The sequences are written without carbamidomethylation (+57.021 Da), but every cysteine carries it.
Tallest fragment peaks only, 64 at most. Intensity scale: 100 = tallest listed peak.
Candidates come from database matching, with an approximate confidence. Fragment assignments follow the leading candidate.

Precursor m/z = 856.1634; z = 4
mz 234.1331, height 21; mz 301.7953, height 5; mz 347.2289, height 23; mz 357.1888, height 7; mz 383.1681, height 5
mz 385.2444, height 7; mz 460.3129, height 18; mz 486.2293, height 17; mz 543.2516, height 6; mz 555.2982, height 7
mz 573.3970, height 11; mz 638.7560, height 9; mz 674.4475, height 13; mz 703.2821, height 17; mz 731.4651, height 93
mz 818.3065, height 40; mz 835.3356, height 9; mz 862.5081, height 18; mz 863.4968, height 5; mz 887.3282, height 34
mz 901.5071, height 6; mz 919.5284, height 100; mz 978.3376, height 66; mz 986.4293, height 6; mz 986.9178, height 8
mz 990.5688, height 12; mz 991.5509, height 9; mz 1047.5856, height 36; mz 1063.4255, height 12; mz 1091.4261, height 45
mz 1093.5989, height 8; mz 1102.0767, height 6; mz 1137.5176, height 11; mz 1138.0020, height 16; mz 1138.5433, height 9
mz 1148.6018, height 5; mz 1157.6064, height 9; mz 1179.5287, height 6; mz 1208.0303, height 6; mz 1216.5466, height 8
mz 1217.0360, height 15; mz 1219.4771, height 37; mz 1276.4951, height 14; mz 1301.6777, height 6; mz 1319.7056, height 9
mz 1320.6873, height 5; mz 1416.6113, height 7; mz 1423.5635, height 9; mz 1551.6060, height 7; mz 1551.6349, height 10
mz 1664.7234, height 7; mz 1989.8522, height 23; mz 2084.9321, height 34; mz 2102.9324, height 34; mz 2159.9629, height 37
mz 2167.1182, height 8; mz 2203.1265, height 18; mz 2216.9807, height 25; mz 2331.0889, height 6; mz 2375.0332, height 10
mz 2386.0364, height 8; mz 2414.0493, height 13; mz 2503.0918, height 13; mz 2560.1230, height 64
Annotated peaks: 347.2289 is y3 +ISK, 460.3129 is y4 +L, 573.3970 is y5 +L, 674.4475 is y6 +T, 731.4651 is y7 +G, 862.5081 is y8 +M, 919.5284 is y9 +G, 990.5688 is y10 +A, 1047.5856 is y11 +G, 1319.7056 is y15, 2203.1265 is y23, 1102.0767 is y23^2+, 357.1888 is b3 +REA, 486.2293 is b4 +E, 543.2516 is b5 +G, 703.2821 is b6 +C, 818.3065 is b7 +D, 978.3376 is b8 +C, 1091.4261 is b9 +L, 1219.4771 is b10 +Q, 1276.4951 is b11 +G, 638.7560 is b11^2+, 1423.5635 is b12 +F, 1551.6349 is b13 +Q, 1664.7234 is b14 +I, 1989.8522 is b17 +THS, 2102.9324 is b18 +L, 2159.9629 is b19 +G, 2216.9807 is b20 +G, 1137.5176 is b21^2+ +G, 2375.0332 is b22 +T, 1216.5466 is b23^2+ +G, 2503.0918 is b24 +A, 2560.1230 is b25 +G, 901.5071 is y9-18, 1301.6777 is y15-18, 1157.6064 is y24-17^2+, 986.4293 is b17-18^2+, 986.9178 is b17-17^2+, 2084.9321 is b18-18, 1179.5287 is b22-17^2+, 2414.0493 is b23-18, 1208.0303 is b23-17^2+, 1416.6113 is b28-17^2+, 1063.4255 is a9, 385.2444 is internal GTLL
Top candidate: REAEGCDCLQGFQITHSLGGGTGAGMGTLLISK [99%]
Modifications: only the fixed ones
Calculated mass: 3420.6224 Da
Precursor mass error: +0.6 ppm
Matched intensity: 84%
Bonds covered: 26 of 32

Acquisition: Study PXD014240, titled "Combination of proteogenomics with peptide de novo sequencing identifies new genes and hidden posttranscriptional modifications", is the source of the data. The sample originates from Sordaria macrospora. The sample: strain: R19027 (wild type); genotype: wild type; genome: PRJNA391581; material: mycelium; time: 7 days; medium: BMM liquid medium; method: trypsin digestion, pH 8. Digestion of the proteins employed trypsin.